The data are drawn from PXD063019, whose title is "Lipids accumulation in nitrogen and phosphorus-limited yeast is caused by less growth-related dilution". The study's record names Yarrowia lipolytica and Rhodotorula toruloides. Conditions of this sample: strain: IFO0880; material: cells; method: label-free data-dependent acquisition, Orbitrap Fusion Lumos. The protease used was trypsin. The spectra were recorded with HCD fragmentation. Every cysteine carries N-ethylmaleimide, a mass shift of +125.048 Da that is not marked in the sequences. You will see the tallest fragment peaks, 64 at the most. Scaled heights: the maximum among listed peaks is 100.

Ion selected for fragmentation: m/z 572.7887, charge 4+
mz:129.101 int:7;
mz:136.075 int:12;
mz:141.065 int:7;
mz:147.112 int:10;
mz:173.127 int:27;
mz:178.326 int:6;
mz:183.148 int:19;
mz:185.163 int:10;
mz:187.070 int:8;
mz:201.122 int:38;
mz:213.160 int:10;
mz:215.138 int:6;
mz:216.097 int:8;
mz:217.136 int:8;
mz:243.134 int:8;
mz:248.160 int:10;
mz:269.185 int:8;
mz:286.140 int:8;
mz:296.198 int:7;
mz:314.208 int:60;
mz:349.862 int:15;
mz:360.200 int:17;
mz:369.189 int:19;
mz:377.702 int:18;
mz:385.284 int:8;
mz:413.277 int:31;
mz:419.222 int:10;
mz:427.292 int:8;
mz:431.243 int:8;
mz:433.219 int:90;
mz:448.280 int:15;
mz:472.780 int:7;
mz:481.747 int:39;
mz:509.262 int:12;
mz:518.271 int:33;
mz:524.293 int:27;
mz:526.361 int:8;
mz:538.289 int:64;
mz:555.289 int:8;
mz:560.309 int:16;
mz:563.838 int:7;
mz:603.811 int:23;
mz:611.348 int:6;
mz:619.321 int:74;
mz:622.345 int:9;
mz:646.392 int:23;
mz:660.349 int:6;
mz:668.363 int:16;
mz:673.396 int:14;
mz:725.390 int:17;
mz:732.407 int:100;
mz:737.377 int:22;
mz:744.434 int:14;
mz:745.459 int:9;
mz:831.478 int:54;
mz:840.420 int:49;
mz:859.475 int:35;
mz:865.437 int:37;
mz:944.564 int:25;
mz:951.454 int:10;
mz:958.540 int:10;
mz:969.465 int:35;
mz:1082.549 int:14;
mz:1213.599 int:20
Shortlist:
  RHGSALDQPIMLEN[Deamidated]GGYSLTK: 99%
PTMs: deamidation on N14; Calculated mass: 2287.1267 Da; Mass error: -0.4 ppm; Bonds covered: 15 of 20; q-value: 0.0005; Observed mass: 2287.126 Da
Fragment ions: [(136.075, "immonium Y"), (147.112, "y1"), (243.134, "int(LE)"), (248.160, "y2"), (369.189, "b7++"), (431.243, "y4-NH3"), (433.219, "b8++"), (448.280, "y4"), (481.747, "b9++"), (509.262, "b5"), (538.289, "b10++"), (603.811, "b11++"), (611.348, "y5"), (622.345, "b6"), (660.349, "b12++"), (668.363, "y6"), (725.390, "y7"), (737.377, "b7"), (840.420, "y8"), (865.437, "b8"), (951.454, "y9-H2O"), (969.465, "y9"), (1082.549, "y10"), (1213.599, "y11")]